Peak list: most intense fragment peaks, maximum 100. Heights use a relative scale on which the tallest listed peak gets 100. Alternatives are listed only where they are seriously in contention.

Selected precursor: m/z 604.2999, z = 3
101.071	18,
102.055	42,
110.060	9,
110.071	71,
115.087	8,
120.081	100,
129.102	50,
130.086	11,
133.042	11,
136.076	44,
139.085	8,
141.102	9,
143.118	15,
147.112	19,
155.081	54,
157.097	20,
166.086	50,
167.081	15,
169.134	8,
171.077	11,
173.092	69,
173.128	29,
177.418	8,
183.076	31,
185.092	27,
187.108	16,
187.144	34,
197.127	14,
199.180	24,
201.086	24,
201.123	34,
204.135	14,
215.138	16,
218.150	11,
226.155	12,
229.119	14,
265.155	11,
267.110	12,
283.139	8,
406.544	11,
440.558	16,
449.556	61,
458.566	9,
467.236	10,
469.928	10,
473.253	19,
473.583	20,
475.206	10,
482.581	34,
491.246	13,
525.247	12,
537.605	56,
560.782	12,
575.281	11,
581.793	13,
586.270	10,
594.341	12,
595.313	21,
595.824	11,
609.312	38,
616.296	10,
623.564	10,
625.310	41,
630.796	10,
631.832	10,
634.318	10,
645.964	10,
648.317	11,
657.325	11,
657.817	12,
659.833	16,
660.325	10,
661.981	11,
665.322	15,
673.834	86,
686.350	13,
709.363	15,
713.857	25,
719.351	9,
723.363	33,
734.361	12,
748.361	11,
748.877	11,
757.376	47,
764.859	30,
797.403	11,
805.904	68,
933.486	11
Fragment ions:
ion	m/z
a1	102.06
imm H	110.07
imm F	120.08
y1	166.09
a2	173.09
b2-H2O	183.08
b2	201.09
y2	265.16
y13+++	537.61
y10-H2O++	648.32
y10++	657.33
b12++	709.36
y11++	713.86
y12-H2O++	748.36
y12-NH3++	748.88
y12++	757.38
b13-H2O++	764.86
y13-NH3++	797.40
y13++	805.90
y7	933.49
Top candidate: EAPSIENHFRVHEVF
P(correct): 99%
Mods: none | Molecular formula: C82H119N23O24 | Error: -1.1 ppm | Intensity explained: 36% | Bond coverage: 8 of 14 | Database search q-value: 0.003 | Protein: Mitochondrial protein C2orf69 (C2orf69, Q8N8R5) | Position in protein: 371-385 | Organism: Homo sapiens | Residues the ladder does not order: E1-A2, E6-H8, F9-H12

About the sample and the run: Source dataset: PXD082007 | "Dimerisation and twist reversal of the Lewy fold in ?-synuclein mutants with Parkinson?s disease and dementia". In terms of species, the sample is from Homo sapiens. Sample conditions: material: brain; extract: sarkosyl-insoluble fraction; method: label-free LC-MS/MS, Q Exactive Plus. Protein digestion was performed with trypsin. Fragmentation by HCD.